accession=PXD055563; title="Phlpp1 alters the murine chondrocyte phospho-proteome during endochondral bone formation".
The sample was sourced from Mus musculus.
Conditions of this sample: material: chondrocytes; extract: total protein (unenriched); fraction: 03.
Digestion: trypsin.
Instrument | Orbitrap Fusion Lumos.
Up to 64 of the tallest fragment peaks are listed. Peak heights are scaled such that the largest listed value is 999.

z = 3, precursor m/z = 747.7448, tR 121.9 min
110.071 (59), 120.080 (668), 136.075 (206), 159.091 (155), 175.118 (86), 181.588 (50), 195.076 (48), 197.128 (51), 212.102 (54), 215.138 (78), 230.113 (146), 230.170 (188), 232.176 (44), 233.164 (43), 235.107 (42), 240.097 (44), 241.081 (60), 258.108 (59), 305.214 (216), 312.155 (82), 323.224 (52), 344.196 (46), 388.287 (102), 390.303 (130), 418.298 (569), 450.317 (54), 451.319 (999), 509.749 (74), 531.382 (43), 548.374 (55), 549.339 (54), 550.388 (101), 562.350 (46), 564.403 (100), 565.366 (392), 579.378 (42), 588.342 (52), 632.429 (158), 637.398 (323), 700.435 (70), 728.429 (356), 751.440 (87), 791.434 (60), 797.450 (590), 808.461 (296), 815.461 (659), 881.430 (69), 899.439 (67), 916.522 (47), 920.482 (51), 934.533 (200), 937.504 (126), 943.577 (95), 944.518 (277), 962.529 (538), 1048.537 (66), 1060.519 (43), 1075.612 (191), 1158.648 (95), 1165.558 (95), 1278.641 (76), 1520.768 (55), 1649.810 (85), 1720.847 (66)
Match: [+304.2071]-IFYSFLTQEGNWK[+304.2071]
Match probability: 99%
Next best: none in contention
Mods: a TMTpro tag on the N-terminus and a TMTpro tag on K13; Mass error: -0.1 ppm; Matched intensity: 77%; Bonds covered: 11 of 12; Order not shown by the fragments: T7-Q8
Peaks accounted for: 120.080 is F immonium, 136.075 is Y immonium, 159.091 is W immonium, 197.128 is int(LT-H2O), 212.102 is int(TQ-H2O), 215.138 is int(LT), 230.113 is int(TQ), 235.107 is int(SF), 240.097 is int(QE-H2O), 258.108 is int(QE), 305.214 is whole tag, 390.303 is a1, 418.298 is b1, 451.319 is y1, 565.366 is b2, 637.398 is y2, 700.435 is a3, 728.429 is b3, 751.440 is y3, 791.434 is y4-NH3, 797.450 is b4-H2O, 808.461 is y4, 815.461 is b4, 920.482 is y5-NH3, 934.533 is a5, 937.504 is y5, 944.518 is b5-H2O, 962.529 is b5, 1048.537 is y6-NH3, 1075.612 is b6, 1158.648 is b7-H2O